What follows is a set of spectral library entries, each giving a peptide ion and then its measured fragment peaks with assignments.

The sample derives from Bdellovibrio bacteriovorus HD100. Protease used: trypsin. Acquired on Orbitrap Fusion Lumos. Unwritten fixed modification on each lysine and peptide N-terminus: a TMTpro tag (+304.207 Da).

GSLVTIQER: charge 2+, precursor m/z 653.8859
(226.496 3), (226.783 3), (226.822 41), (230.170 10), (233.180 4), (243.399 3)
(294.195 4), (305.215 4) = cleaved tag, (333.778 3), (362.235 4) = b1, (372.731 3), (376.252 6)
(381.735 4), (398.166 4), (415.193 3) = y3-NH3, (432.218 3) = y3, (449.268 4) = b2, (451.320 6)
(488.826 6), (543.358 4), (544.343 3) = b3-H2O, (553.346 5), (562.351 12) = b3, (566.823 3)
(569.162 3), (598.366 7), (619.410 4), (623.876 4), (631.866 4), (632.382 9)
(644.884 7) = parent-H2O++, (661.424 13) = b4, (744.456 4) = b5-H2O, (745.411 7), (762.467 14) = b5, (785.483 3)
(857.546 4) = b6-H2O, (858.504 4) = y7, (875.554 4) = b6, (914.526 4), (945.535 5) = y8, (966.537 5)
(967.544 5), (979.537 3), (1002.551 5), (1074.594 4), (1077.600 7), (1132.619 11)
(1145.627 55), (1146.627 94), (1149.640 100), (1151.647 21), (1175.630 8), (1177.640 7)
(1207.892 3)
Chance of being right: 0.99

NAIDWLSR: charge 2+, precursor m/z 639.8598
(226.813 6), (226.828 13), (230.170 7), (243.162 8), (245.124 6) = y2-NH3, (257.159 32)
(262.151 5) = y2, (305.214 6) = cleaved tag, (322.679 18), (373.202 10), (376.251 17), (378.178 3)
(386.698 5), (387.200 67) = internal WLS, (415.199 3) = internal IDW, (419.258 8) = b1, (420.242 8), (446.737 12)
(451.320 20), (460.734 21), (466.242 5), (485.315 4), (490.295 10) = b2, (513.311 34)
(520.271 3), (544.288 4) = y4-NH3, (561.314 99) = y4, (562.308 6), (562.356 4), (562.780 4)
(567.308 5), (580.362 28), (603.377 7) = b3, (630.851 6) = parent-H2O++, (631.345 5) = parent-NH3++, (644.351 6)
(659.315 5) = y5-NH3, (676.340 5) = y5, (679.429 5), (693.446 9), (714.379 11), (718.405 53) = b4
(722.400 8), (773.393 11), (789.426 4) = y6, (813.447 6), (851.513 8), (859.445 31)
(876.489 4) = a5, (884.483 7), (904.481 12) = b5, (920.466 4), (957.474 4), (974.497 5)
(1017.574 5) = b6, (1047.541 4), (1049.543 9), (1100.533 7), (1106.563 14), (1117.565 54)
(1118.549 41), (1119.573 43), (1121.578 64), (1123.589 100)
Chance of being right: 0.99

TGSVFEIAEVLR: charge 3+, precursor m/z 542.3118
(120.081 51) = F immonium, (175.119 14) = y1, (177.819 7), (183.844 6), (215.882 6), (226.812 29)
(226.827 100), (243.413 7), (271.176 8) = y2-NH3, (277.118 14) = internal FE, (288.201 7) = y2, (300.158 7) = internal AEV
(341.758 7), (370.247 7) = y3-NH3, (387.272 17) = y3, (413.235 6), (449.270 8), (477.096 10)
(516.314 23) = y4, (522.320 12) = a3, (532.305 20) = b3-H2O, (550.316 70) = b3, (587.350 69) = y5, (621.390 22) = a4
(631.371 13) = b4-H2O, (649.384 68) = b4, (700.435 56) = y6, (711.361 9), (727.361 19), (745.445 10)
(796.451 27) = b5, (829.479 36) = y7, (925.497 26) = b6, (976.546 16) = y8, (1180.345 7), (1655.094 8)
Chance of being right: 0.99

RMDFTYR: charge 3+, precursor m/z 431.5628
(136.075 37) = Y immonium, (175.119 51) = y1, (206.092 8), (226.817 25), (226.833 9), (231.161 11) = b1++
(235.108 4), (237.123 8) = internal TY-CO, (253.160 3), (265.118 3) = internal TY, (283.153 3), (284.154 3)
(305.214 4) = cleaved tag, (305.688 4), (318.202 16), (321.155 22) = y2-NH3, (322.240 7), (324.672 5)
(338.182 27) = y2, (354.195 83) = b3++, (361.026 7), (427.729 14) = b4++, (439.229 32) = y3, (444.288 30)
(456.238 11), (464.254 15), (469.248 14) = b5-H2O++, (478.252 21) = b5++, (486.223 10), (557.760 25)
(558.259 32), (560.768 20), (566.273 58), (566.772 100), (568.278 47), (569.281 59)
(586.298 99) = y4, (683.312 5) = y5-H2O, (684.297 3) = y5-NH3, (690.356 23) = b3-NH3, (693.307 2), (701.323 35) = y5
(711.310 5), (745.256 3), (751.339 4), (772.389 3), (776.346 3), (777.352 3)
(795.360 5), (800.383 3), (814.350 4) = y6-H2O, (824.357 3), (832.364 49) = y6, (832.458 4)
(842.348 6), (929.431 3), (930.428 6), (933.446 3), (957.426 4), (958.428 4)
(959.419 3), (963.444 3), (971.437 11), (976.439 5)
Chance of being right: 0.99